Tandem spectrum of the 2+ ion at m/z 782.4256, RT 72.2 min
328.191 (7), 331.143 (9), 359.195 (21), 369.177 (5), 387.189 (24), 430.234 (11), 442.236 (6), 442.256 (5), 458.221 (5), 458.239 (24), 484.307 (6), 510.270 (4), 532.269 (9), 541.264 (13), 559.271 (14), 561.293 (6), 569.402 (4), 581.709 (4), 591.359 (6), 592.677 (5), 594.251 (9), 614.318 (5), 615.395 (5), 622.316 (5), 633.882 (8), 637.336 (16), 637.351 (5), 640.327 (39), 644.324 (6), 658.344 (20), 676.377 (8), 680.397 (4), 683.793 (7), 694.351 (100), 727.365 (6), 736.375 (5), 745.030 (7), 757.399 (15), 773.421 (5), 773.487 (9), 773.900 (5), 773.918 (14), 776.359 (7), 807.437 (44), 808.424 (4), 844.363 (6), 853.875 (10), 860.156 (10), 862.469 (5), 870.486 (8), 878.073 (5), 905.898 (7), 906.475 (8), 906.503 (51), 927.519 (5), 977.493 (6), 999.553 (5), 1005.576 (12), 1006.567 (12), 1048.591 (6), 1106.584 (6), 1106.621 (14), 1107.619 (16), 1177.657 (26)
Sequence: N[Deamidated]TGIATVVLGAYDLR 0.98
Modifications: deamidation on N1; Formula: C69H114N18O23; Calculated monoisotopic mass: 1562.8304 Da; Neutral mass: 1562.837 Da
Assigned peaks: a4 = 359.195 | b4-H2O = 369.177 | b4 = 387.189 | b5 = 458.221 | b6-H2O = 541.264 | b6 = 559.271 | y5 = 637.336 | y12-NH3 2+ = 637.351 | b7-H2O = 640.327 | b7 = 658.344 | y6 = 694.351 | b8 = 757.399 | p-H2O 2+ = 773.421 | p-NH3 2+ = 773.918 | y7 = 807.437 | b9 = 870.486 | y8 = 906.503 | b10 = 927.519 | y9 = 1005.576 | y10 = 1106.621 | y10 13C = 1107.619 | y11 = 1177.657

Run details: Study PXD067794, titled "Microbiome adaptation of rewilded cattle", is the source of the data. The sample is from Bos taurus. Sample details: material: feces; setting: rewilded free-ranging herd, forest and coastal foraging; extract: microbial cell protein, in-gel tryptic digest. Enzyme used for proteolysis: trypsin. Data were collected on timsTOF Pro.